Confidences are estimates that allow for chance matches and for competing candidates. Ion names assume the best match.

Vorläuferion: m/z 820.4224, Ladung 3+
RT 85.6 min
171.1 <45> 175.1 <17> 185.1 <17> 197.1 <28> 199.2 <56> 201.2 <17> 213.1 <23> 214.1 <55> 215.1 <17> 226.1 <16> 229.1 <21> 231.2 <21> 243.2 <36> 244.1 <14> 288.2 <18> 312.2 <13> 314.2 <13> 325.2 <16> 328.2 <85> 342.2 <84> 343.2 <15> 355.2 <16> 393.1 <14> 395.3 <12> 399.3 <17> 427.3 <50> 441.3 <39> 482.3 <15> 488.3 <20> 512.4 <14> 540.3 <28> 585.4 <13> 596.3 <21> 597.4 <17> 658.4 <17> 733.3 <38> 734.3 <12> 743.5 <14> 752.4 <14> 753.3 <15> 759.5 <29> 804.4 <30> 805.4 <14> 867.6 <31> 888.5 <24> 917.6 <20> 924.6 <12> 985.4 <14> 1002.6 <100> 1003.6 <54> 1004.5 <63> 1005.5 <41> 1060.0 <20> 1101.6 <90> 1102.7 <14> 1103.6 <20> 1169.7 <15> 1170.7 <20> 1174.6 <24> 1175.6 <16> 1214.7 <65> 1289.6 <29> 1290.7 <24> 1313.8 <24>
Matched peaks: 175.1 [y1], 395.3 [y3], 482.3 [y4], 733.3 [y6], 804.4 [y7], 917.6 [y8], 1004.5 [y9], 1103.6 [y10], 1174.6 [y11], 1289.6 [y12], 752.4 [y14++], 867.6 [y16++], 214.1 [b2], 342.2 [b3], 512.4 [b5], 1170.7 [b11], 197.1 [b2-NH3], 325.2 [b3-NH3], 314.2 [a3], 427.3 [a4], 596.3 [y5 or b6-NH3], 743.5 [y14-H2O++ or y21-H2O+++], 734.3 [y6 13C], 805.4 [y7 13C], 1005.5 [y9 13C], 1175.6 [y11 13C], 1290.7 [y12 13C]
Candidates:
#1 VNQIGTLTETLDAVSLAHNSGYR, 0.99
Share of listed intensity explained: 41%; Cleavages seen: 15 of 22; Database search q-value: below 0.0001; Protein match: Enolase (eno, A0R3B8); Position in protein: 336-358; Organism: Mycolicibacterium smegmatis; Order not shown by the fragments: V1-N2, I4-G5, T6-L7, T8-E9, T10-L11, H18-N19, G21-Y22

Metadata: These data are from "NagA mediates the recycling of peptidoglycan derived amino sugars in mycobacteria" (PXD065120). The sample analysed here came from Mycolicibacterium smegmatis. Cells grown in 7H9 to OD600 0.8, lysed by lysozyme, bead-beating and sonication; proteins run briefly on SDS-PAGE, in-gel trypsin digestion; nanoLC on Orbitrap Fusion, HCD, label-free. Cleavage enzyme: trypsin. The mass spectrometer used for acquisition was Orbitrap Fusion. Fragments were measured at unit resolution, so match them within 0.5 m/z.